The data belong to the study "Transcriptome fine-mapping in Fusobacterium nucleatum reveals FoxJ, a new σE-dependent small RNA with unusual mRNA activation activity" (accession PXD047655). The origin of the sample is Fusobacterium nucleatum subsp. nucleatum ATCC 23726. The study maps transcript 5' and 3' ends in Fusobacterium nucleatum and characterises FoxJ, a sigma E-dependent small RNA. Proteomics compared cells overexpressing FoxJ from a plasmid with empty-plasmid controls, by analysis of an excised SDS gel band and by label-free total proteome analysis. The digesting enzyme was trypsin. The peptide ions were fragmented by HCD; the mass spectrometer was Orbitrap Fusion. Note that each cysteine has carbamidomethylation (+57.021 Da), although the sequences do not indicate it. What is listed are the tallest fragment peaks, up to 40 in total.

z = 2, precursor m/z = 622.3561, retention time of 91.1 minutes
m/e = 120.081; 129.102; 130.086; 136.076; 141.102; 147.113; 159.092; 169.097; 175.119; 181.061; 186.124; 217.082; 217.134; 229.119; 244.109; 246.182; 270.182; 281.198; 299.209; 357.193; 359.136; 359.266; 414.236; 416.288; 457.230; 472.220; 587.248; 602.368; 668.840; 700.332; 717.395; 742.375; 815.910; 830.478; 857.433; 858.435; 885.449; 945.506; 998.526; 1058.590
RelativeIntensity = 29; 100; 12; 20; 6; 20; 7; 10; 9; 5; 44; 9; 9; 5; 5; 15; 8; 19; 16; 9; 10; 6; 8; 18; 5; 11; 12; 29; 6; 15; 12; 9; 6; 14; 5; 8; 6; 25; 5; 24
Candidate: GKLDLDWGLVK (prob. 0.99)
Precursor mass error: +0.3 ppm | Matched intensity: 75% | Backbone bonds with an ion: 9 of 10 | Taxon: Fusobacterium nucleatum | Precursor neutral mass: 1242.698 Da | Order not fixed by the main ion series: G1-K2
Annotation: y1 at 147.113, y2 at 246.182, y3 at 359.266, y4 at 416.288, y5 at 602.368, y6 at 717.395, y7 at 830.478, y8 at 945.506, y9 at 1058.590, b2 at 186.124, b3 at 299.209, b4 at 414.236, b8 at 885.449, b9 at 998.526, y1-H2O at 129.102, y1-NH3 at 130.086, b2-NH3 at 169.097, b3-H2O at 281.198, int. LD at 229.119, int. WG at 244.109, int. GLV at 270.182, int. WGL at 357.193, int. DWG at 359.136, int. LDLD at 457.230, int. LDWG at 472.220, imm. W at 159.092